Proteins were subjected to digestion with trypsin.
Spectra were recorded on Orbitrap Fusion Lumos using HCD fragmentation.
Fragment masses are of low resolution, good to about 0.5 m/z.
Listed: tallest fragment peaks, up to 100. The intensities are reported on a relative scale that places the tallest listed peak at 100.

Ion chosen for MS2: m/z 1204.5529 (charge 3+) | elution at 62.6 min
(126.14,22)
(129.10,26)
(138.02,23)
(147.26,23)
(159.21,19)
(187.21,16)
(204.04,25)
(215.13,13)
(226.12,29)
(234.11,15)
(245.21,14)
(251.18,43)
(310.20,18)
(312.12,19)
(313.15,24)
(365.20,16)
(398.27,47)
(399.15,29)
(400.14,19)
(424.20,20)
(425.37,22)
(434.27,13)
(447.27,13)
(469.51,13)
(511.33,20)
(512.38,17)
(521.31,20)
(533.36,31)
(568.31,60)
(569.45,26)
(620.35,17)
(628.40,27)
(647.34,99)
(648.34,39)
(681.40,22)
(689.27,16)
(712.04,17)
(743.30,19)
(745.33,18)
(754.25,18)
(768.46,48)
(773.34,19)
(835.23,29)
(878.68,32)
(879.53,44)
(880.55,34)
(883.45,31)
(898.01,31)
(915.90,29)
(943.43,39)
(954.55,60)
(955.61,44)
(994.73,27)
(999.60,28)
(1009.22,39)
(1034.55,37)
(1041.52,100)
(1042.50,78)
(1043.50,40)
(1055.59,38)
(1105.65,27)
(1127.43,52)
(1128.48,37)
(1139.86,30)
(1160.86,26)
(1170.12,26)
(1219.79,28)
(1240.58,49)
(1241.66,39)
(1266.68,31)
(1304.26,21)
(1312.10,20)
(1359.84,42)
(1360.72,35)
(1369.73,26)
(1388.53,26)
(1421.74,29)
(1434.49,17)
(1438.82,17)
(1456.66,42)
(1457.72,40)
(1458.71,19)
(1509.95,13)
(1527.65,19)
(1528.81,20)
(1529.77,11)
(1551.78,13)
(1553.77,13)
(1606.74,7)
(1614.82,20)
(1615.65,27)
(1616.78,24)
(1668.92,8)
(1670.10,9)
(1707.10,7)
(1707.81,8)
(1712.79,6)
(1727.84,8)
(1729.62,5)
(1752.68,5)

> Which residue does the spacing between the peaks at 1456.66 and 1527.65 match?
Observed difference: 70.99. Matching residue: alanine (A). Residue mass: 71.04.

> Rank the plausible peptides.
SSSDRNPPLSPQSSIDSELSASELDEDSIGSNYK (prob. 0.99)

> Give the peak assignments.
b10: 1041.52
b6: 647.34
b10 isotope: 1042.50
y5: 568.31
b9: 954.55
y10: 1127.43
y11: 1240.58
y7: 768.46
b9 isotope: 955.61
y13: 1456.66
y13 isotope: 1457.72
y11 isotope: 1241.66
b6 isotope: 648.34
y10 isotope: 1128.48
b17++: 878.68
y8: 883.45
b12: 1266.68
b5: 533.36
b19++: 999.60
y5 isotope: 569.45
y1-H2O: 129.10
y12: 1369.73
y1: 147.26
y6: 681.40
y4: 511.33
y14 isotope: 1528.81
y15: 1614.82
y3: 424.20
b10++: 521.31
y14: 1527.65
y2: 310.20
a3: 234.11
b15: 1553.77
b16 isotope: 1670.10
b16: 1668.92
y16: 1727.84

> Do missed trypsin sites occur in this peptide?
Cleavage did not occur after R5; the total is 1.

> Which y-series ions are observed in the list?
y1, y2, y3, y4, y5, y6, y7, y8, y10, y11, y12, y13, y14, y15 and y16.